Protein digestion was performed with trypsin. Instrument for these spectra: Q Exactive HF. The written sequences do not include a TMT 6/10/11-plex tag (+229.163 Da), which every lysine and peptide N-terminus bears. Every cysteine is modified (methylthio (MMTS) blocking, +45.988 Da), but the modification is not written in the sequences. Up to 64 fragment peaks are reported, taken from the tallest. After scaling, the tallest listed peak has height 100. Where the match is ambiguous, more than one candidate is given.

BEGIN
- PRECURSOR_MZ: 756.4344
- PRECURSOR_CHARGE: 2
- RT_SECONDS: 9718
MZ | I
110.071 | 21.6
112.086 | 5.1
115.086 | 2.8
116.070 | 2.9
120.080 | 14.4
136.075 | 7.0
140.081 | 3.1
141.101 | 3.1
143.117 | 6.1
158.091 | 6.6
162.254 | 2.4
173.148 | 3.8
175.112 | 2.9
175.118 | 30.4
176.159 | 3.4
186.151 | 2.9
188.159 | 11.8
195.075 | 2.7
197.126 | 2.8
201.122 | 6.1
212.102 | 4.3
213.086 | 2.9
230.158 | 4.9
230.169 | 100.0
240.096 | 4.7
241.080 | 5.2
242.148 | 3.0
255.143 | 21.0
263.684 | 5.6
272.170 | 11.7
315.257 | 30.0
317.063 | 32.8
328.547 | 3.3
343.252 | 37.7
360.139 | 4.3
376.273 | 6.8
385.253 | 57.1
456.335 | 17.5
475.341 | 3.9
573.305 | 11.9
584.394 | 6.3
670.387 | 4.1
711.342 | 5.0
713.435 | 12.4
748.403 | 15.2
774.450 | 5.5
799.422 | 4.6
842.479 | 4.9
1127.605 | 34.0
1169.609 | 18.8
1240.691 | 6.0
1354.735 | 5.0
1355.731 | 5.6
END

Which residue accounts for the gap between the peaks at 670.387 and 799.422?
The observed gap, 129.035, agrees with the residue mass of glutamate (E), 129.043.

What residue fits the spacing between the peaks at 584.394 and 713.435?
The gap amounts to 129.041; the matching residue is glutamate (E) at residue mass 129.043.

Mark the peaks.
y1 (175.12) | y2 (272.17) | y3 (385.25) | y6 (670.39) | y7 (799.42) | y10 (1169.61) | b1 (343.25) | b2 (456.34) | b3 (584.39) | b4 (713.44) | b5 (842.48) | b8 (1127.61) | b9 (1240.69) | y1-NH3 (158.09) | y2-NH3 (255.14) | a1 (315.26) | int(LQ) (242.15) | R-NH3 immonium (112.09) | whole tag (230.17)

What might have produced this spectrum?
1) ILQEEGIDLPR (prob. 0.99)

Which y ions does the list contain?
y1, y2, y3, y6, y7 and y10.

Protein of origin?
Inositol hexakisphosphate and diphosphoinositol-pentakisphosphate kinase 1 (Ppip5k1, A2ARP1, Mus musculus), residues 151 to 161; the same sequence is also encoded elsewhere (other genes: 1).

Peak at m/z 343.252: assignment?
m/z: 343.252 | Ion: b1 | Description: the first residue (I), charge 1+

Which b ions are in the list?
b1, b2, b3, b4, b5, b8 and b9.